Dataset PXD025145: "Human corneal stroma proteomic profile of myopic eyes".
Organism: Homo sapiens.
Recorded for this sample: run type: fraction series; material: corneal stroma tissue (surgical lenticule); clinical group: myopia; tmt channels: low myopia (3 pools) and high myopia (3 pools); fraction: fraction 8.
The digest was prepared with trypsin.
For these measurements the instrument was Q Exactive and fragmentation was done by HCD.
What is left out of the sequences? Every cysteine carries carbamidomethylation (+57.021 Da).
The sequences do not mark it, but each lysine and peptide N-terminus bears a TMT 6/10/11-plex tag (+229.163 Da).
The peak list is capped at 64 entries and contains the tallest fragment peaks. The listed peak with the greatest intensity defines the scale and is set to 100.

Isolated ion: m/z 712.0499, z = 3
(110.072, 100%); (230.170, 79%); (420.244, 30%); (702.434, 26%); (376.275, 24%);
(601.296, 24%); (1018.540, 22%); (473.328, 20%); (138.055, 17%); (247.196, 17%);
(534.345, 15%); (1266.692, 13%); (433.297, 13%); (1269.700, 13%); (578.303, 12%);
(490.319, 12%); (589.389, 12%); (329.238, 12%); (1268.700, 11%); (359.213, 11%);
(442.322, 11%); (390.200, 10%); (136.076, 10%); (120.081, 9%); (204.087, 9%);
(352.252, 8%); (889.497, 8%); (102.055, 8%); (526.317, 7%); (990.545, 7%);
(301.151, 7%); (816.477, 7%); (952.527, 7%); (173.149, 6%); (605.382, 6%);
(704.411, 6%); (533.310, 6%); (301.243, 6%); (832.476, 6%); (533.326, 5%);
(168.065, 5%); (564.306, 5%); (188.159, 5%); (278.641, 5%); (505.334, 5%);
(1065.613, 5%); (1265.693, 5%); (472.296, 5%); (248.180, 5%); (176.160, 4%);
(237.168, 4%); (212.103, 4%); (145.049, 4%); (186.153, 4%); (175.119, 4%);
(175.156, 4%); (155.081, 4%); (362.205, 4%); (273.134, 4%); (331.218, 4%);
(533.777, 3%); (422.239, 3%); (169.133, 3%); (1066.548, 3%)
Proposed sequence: VLFNEGEHYNPATGK
Assignment confidence: 0.99
Modified residues: only the fixed ones; Calculated monoisotopic mass: 2133.1260 Da; Protein's organism: Homo sapiens
Ions assigned: [(102.055, "immonium E"), (110.072, "immonium H"), (120.081, "immonium F"), (136.076, "immonium Y"), (212.103, "int. NP"), (230.170, "intact tag"), (301.243, "a1"), (329.238, "b1"), (376.275, "y1"), (433.297, "y2"), (442.322, "b2"), (534.345, "y3"), (578.303, "b8(2+)"), (589.389, "b3"), (605.382, "y4"), (702.434, "y5"), (816.477, "y6"), (832.476, "b5"), (889.497, "b6"), (990.545, "a7"), (1018.540, "b7")]